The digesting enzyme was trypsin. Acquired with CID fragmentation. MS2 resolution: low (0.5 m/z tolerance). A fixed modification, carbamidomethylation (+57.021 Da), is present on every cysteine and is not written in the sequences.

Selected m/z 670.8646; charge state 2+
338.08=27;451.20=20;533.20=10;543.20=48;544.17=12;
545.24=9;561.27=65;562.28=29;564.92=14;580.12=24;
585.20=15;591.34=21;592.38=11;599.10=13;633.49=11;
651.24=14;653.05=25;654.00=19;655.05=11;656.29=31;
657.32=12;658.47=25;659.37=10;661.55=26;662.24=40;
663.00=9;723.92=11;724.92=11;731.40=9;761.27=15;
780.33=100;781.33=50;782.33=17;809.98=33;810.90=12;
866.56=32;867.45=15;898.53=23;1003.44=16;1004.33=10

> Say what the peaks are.
y(6) at 780.33, b(5) at 561.27, y(6)+i at 781.33, b(5)-H2O at 543.20, precursor-H2O^2 at 662.24, b(6)-H2O at 656.29, b(5)+i at 562.28, y(2) at 338.08, y(4) at 580.12, y(3) at 451.20, b(9) at 1003.44, b(7) at 761.27, b(9)+i at 1004.33, a(5) at 533.20

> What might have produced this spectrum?
AFQTILSEIYR (99%)